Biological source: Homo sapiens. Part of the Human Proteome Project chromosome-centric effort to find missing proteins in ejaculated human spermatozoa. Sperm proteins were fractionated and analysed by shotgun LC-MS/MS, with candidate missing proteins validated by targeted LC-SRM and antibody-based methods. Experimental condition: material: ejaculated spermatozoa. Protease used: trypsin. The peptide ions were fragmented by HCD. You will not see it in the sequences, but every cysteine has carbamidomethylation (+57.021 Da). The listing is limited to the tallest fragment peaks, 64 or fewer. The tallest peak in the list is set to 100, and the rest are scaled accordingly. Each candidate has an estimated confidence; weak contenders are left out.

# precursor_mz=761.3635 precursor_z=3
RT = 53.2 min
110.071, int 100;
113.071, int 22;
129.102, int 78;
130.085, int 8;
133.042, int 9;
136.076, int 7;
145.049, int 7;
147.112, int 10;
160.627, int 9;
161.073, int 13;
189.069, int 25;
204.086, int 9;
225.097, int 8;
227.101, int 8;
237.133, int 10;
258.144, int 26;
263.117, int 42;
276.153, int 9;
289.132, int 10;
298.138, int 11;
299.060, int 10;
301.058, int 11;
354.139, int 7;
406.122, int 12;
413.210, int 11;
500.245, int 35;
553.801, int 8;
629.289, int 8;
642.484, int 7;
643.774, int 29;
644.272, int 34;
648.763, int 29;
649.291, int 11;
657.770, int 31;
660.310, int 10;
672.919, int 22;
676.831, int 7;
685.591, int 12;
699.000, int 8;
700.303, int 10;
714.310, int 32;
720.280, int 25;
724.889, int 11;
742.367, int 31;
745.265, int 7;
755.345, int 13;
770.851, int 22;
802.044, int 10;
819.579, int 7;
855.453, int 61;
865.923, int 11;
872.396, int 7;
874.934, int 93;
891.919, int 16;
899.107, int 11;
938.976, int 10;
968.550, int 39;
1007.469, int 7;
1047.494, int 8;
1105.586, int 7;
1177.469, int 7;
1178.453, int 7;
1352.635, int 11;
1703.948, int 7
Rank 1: GMGCKPEAVCSHIIIESHEK
Confidence in the match: very strong
Next best: nothing close
Mods: only the fixed ones | Elemental formula: C95H156N28O31S3 | Mass error: +1.5 ppm | Explained intensity: 71% | Bonds covered: 13 of 19 | From protein: Centrosome-associated protein ALMS1 (ALMS1, Q8TCU4) | Observed mass: 2281.069 Da
Matched peaks: 110.071 -> immonium H, 129.102 -> y1-H2O, 130.085 -> y1-NH3, 133.042 -> immonium C(cam), 147.112 -> y1, 161.073 -> a2, 189.069 -> b2, 225.097 -> internal-SH, 227.101 -> internal-PE, 258.144 -> y2-H2O, 276.153 -> y2, 289.132 -> internal-CK, 298.138 -> internal-PEA, 354.139 -> internal-ESH, 406.122 -> b4, 413.210 -> y3, 500.245 -> y4, 629.289 -> y5, 644.272 -> internal-PEAVCS, 648.763 -> b12-H2O++, 657.770 -> b12++, 676.831 -> y11++, 714.310 -> b13++, 742.367 -> y6, 755.345 -> prec-H2O+++, 770.851 -> b14++, 855.453 -> y7, 865.923 -> y15-H2O++, 874.934 -> y15++, 891.919 -> b16++, 938.976 -> y16++, 968.550 -> y8, 1047.494 -> y18++, 1105.586 -> y9, 1177.469 -> b11, 1352.635 -> y11